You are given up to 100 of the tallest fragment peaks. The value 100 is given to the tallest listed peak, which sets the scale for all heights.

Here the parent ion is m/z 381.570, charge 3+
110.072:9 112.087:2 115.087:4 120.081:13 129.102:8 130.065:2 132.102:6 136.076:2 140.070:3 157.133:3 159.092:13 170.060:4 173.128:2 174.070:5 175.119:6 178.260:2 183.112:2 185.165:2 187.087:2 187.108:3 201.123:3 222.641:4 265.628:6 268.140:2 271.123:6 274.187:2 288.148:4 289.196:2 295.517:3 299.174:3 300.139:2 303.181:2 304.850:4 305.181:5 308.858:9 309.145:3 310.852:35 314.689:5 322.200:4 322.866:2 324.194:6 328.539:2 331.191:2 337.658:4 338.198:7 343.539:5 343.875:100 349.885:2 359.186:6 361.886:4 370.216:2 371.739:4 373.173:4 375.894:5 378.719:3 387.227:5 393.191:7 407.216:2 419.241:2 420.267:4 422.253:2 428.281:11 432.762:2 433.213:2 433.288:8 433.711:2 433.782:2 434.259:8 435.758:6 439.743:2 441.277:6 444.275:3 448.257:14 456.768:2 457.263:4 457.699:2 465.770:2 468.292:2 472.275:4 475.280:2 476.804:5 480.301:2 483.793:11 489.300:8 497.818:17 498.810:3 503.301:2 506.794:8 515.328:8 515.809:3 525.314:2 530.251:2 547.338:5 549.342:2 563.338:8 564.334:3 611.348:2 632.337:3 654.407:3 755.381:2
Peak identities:
* 132.102 = y1
* 515.328 = y4
* 428.281 = y7^2
* 288.148 = b2
* 359.186 = b3
* 472.275 = b4
* 314.689 = b5^2
* 378.719 = b6^2
* 456.768 = b7^2
* 654.407 = y5-NH3
* 497.818 = y8-NH3^2
* 271.123 = b2-NH3
* 611.348 = b5-NH3
* 448.257 = b7-NH3^2
* 331.191 = a3
* 444.275 = a4
* 375.894 = prec-NH3^3
* 112.087 = immonium R-NH3
Hits:
1) MRAIRQRVL: firm, 99%
Modified residues: none | Chemical formula: C48H91N19O11S | Bonds covered: 7 of 8 | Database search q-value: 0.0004 | Protein match: Transmembrane prolyl 4-hydroxylase (P4HTM, Q9NXG6) | Protein positions: 290-298 | Taxon: Homo sapiens | Order not fixed by the main ion series: M1-R2

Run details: The sample was obtained from Homo sapiens. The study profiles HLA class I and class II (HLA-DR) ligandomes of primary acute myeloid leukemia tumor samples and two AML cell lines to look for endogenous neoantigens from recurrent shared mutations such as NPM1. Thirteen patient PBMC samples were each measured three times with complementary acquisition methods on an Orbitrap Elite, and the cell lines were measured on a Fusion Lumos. The sample: clinical group: acute myeloid leukemia; extract: HLA-bound peptides (immunoprecipitation). Digestion protocol: none (no protease). Note that fragmentation was by HCD.